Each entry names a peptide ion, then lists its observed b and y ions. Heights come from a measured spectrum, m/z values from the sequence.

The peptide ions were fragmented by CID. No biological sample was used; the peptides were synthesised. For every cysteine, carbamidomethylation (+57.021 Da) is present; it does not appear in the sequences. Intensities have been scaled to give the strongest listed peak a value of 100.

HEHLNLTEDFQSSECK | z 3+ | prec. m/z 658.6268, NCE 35
259.130|3 b4++
267.109|3 b2
307.143|15 y2
316.151|27 b5++
369.658|4 y6++
372.693|22 b6++
404.168|10 b3
423.217|28 b7++
436.186|9 y3
443.192|9 y7++
487.738|22 b8++
500.706|3 y8++
517.252|24 b4
523.218|33 y4
545.252|96 b9++
565.227|13 y9++
610.250|100 y5
615.751|9 y10++
618.786|54 b10++
631.295|18 b5
672.293|3 y11++
682.815|87 b11++
726.331|42 b12++
729.314|3 y12++
738.309|46 y6
744.379|21 b6
769.847|10 b13++
785.856|3 y13++
834.368|23 b14++
845.426|10 b7
854.386|3 y14++
885.377|29 y7
914.384|30 b15++
918.907|2 y15++
974.469|27 b8
1000.404|34 y8
1089.496|15 b9
1129.447|21 y9
1230.494|11 y10
1236.564|4 b10
1343.578|2 y11

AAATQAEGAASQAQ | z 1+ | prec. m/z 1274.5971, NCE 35
443.225|1 b5
575.278|2 y6
632.300|12 y7
643.305|5 b7
700.326|10 b8
761.342|11 y8
771.363|27 b9
832.380|13 y9
842.400|37 b10
929.432|19 b11
960.438|7 y10
1057.491|49 b12
1061.486|9 y11
1128.528|100 b13
1132.523|9 y12

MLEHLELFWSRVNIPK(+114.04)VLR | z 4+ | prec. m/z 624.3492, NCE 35
242.826|3 y5+++
245.132|4 b2
288.203|4 y2
312.662|1 b5++
363.735|94 y5++
374.174|2 b3
377.184|3 b6++
387.271|21 y3
420.277|7 y6++
432.602|1 y10+++
433.726|6 b7++
477.298|2 y7++
481.580|2 b11+++
494.628|15 y11+++
507.260|6 b8++
511.233|8 b4
514.603|2 b12+++
526.832|3 y8++
543.651|21 y12+++
552.617|13 b13+++
581.346|9 y13+++
590.312|11 b14+++
600.299|10 b9++
604.883|49 y9++
629.409|6 y4
643.816|6 b10++
648.399|52 y10++
662.055|2 y15+++
703.375|3 b16+++
707.741|17 y16+++
721.866|22 b11++
726.462|58 y5
736.398|4 b17+++
741.439|100 y11++
750.755|43 y17+++
753.360|11 b6
771.400|14 b12++
774.093|3 b18+++
788.450|38 y18+++
814.973|26 y12++
828.422|41 b13++
839.546|3 y6
866.444|20 b7
871.515|8 y13++
884.964|77 b14++
933.490|1 b15++
936.036|3 y14++
953.589|1 y7
992.578|3 y15++
1013.512|12 b8

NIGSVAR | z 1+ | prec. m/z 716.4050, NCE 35
228.134|100 b2
246.156|29 y2
285.156|67 b3
345.224|17 y3
372.188|58 b4
432.257|27 y4
471.256|29 b5
489.278|71 y5
542.293|40 b6
602.362|85 y6

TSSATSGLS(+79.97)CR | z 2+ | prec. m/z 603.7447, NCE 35
175.119|3 y1
189.087|9 b2
276.119|6 b3
335.150|23 y2
336.630|4 y5++
347.156|15 b4
380.146|6 y6++
430.670|37 y7++
448.204|22 b5
466.189|2 y8++
502.148|90 y3
509.705|53 y9++
535.236|22 b6
553.221|19 y10++
592.257|8 b7
615.232|7 y4
672.253|66 y5
705.341|22 b8
759.286|100 y6
860.333|72 y7
872.340|3 b9
931.370|19 y8
1018.402|34 y9
1032.370|3 b10

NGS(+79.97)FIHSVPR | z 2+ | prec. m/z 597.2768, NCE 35
175.119|7 y1
272.172|76 y2
298.169|8 y5++
339.070|9 b3
354.711|6 y6++
368.644|8 b6++
371.240|25 y3
412.160|2 b7++
428.245|46 y7++
458.272|63 y4
461.695|5 b8++
486.138|10 b4
510.221|9 b9++
511.745|55 y8++
540.255|100 y9++
708.415|23 y6
736.281|30 b6
823.313|7 b7
855.484|26 y7
922.382|36 b8
1019.435|4 b9

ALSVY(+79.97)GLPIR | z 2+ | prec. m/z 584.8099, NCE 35
185.128|3 b2
272.160|3 b3
371.229|2 b4
385.256|46 y3
449.233|11 y7++
492.749|100 y8++
498.340|4 y4
549.291|3 y9++
555.361|29 y5
614.259|13 b5
671.280|2 b6
784.364|17 b7
798.391|33 y6
897.459|9 y7
984.491|22 y8
994.501|2 b9

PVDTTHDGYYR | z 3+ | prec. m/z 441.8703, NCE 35
169.595|1 y2++
197.128|9 b2
312.155|15 b3
326.158|9 b6++
338.182|2 y2
383.672|18 b7++
405.680|20 y6++
412.183|2 b8++
456.204|5 y7++
501.246|2 y3
506.728|11 y8++
514.251|3 b5
558.267|20 y4
564.241|100 y9++
613.775|62 y10++
673.294|24 y5
810.353|3 y6

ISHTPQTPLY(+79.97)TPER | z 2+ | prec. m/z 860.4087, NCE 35
338.182|4 b3
383.198|1 b7++
401.214|9 y3
431.725|1 b8++
439.230|21 b4
478.218|1 y7++
488.267|6 b9++
502.262|8 y4
641.297|3 y10++
660.305|5 b11++
664.341|6 b6
691.821|3 y11++
745.292|10 y5
760.351|36 y12++
765.389|12 b7
773.353|3 b13++
803.867|5 y13++
955.428|35 y7
975.526|2 b9
1056.476|13 y8
1184.535|3 y9
1218.555|6 b10
1281.588|100 y10
1319.603|4 b11
1382.635|10 y11
1545.698|3 b13

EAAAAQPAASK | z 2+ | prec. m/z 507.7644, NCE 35
147.113|1 y1
201.087|4 b2
234.145|18 y2
272.124|19 b3
301.169|1 y6++
305.182|5 y3
336.687|2 y7++
343.161|6 b4
372.206|4 y8++
376.219|1 y4
407.725|13 y9++
414.198|8 b5
443.243|4 y10++
473.272|100 y5
542.257|10 b6
601.330|52 y6
639.310|2 b7
672.367|46 y7
710.347|4 b8
743.405|13 y8
781.384|7 b9
814.442|12 y9
868.416|1 b10

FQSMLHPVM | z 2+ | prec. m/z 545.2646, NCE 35
242.123|4 y4++
276.134|40 b2
346.180|13 y3
363.166|4 b3
470.739|21 b8++
471.730|13 y8++
483.238|9 y4
494.207|2 b4
596.323|8 y5
607.291|3 b5
727.363|11 y6
744.350|14 b6
814.395|100 y7
940.471|5 b8
942.454|1 y8

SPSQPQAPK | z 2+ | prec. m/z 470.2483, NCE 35
147.113|2 y1
185.092|15 b2
244.166|20 y2
270.661|1 y5++
272.124|7 b3
315.203|12 y3
378.206|9 y7++
400.183|29 b4
426.732|44 y8++
443.261|7 y4
497.235|3 b5
540.314|100 y5
625.294|8 b6
668.373|10 y6
696.331|13 b7
755.405|31 y7

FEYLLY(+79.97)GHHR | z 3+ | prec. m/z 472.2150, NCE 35
156.593|2 y2++
175.119|2 y1
277.118|16 b2
312.178|1 y2
375.148|3 y5++
431.690|9 y6++
440.182|5 b3
449.237|2 y3
488.232|10 y7++
553.266|1 b4
569.763|100 y8++
620.763|2 b9++
634.285|9 y9++
749.288|1 y5

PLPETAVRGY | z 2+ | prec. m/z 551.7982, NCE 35
211.144|16 b2
395.204|2 y3
432.751|5 b8++
446.730|100 y8++
461.261|1 b9++
494.272|3 y4
503.272|3 y9++
538.287|1 b5
565.309|2 y5
609.324|1 b6
666.357|6 y6
708.393|1 b7
795.400|2 y7
892.452|74 y8